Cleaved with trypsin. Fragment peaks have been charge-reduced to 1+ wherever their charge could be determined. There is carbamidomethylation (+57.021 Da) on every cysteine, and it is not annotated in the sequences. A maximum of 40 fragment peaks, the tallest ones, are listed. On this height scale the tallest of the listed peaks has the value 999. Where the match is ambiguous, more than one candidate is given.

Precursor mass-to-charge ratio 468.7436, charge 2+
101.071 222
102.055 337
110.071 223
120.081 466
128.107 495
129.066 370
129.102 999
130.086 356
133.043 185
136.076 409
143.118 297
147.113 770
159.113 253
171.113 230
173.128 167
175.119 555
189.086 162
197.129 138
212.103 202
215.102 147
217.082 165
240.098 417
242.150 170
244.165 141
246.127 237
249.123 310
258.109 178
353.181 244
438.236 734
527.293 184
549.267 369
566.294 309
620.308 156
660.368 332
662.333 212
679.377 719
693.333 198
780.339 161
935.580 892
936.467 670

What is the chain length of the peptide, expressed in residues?
Length: 8 residues.

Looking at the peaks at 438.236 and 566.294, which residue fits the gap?
The distance between the peaks is 128.058, which fits the residue mass of glutamine (Q), 128.059.

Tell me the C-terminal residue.
It is lysine (K).

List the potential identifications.
EQLQGSFK [99%]

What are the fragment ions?
mz,ion
129.102,y1-H2O
147.113,y1
438.236,y4
679.377,y6
120.081,Imm-F
240.098,b2-H2O
549.267,y5-NH3
130.086,y1-NH3
102.055,a1
566.294,y5
353.181,b3-H2O
101.071,Imm-Q
258.109,b2

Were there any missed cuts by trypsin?
No missed cleavages.